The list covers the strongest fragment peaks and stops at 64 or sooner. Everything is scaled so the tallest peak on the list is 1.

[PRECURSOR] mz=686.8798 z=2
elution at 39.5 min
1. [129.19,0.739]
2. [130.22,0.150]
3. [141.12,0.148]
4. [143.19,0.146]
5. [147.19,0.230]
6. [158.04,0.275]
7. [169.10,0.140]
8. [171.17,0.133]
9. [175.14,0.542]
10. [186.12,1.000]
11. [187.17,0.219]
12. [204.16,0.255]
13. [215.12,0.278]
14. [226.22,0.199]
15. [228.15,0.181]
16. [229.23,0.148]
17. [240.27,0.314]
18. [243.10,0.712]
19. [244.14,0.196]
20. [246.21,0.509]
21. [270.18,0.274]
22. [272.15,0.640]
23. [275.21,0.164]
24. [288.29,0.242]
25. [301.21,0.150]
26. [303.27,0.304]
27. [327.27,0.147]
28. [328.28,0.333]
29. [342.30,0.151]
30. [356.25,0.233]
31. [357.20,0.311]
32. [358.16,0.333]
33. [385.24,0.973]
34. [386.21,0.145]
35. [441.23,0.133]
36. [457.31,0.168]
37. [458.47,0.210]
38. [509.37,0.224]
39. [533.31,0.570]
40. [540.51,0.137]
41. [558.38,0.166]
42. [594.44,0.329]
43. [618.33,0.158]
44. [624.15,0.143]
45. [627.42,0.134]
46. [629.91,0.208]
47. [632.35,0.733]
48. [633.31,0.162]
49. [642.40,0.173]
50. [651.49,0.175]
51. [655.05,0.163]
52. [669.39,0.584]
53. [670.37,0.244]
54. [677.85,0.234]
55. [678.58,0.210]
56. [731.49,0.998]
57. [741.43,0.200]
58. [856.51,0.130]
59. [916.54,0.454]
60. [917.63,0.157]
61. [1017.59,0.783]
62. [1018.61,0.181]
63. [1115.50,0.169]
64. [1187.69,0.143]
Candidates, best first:
1) NAGITK(cam)VVGTEAR (90%)
PTMs: carbamidomethylation on K6
Theoretical neutral mass: 1371.7470 Da
Mass error: -1.4 ppm
Neutral mass: 1371.745 Da
Annotation: 158.04 -> a2 or y1-17; 169.10 -> b2-17; 175.14 -> y1; 186.12 -> b2; 215.12 -> a3; 228.15 -> y2-18; 243.10 -> b3; 246.21 -> y2; 356.25 -> b4; 357.20 -> y3-18 or y7-18^2; 358.16 -> y3-17; 457.31 -> b5; 509.37 -> y9^2; 533.31 -> y5; 594.44 -> y11^2; 629.91 -> y12^2; 632.35 -> y6; 633.31 -> y6+i; 642.40 -> b6; 677.85 -> precursor-18^2; 731.49 -> y7; 741.43 -> b7; 916.54 -> y8; 917.63 -> y8+i; 1017.59 -> y9; 1018.61 -> y9+i; 1187.69 -> y11

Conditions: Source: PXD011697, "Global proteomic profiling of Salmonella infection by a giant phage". Sample conditions: organism: Salmonella enterica serovar Typhimurium; material: cells; medium: M9CA medium with glucose. The protease used was trypsin. These spectra were measured on Orbitrap Fusion Lumos. Fragment m/z values are accurate only to about 0.5.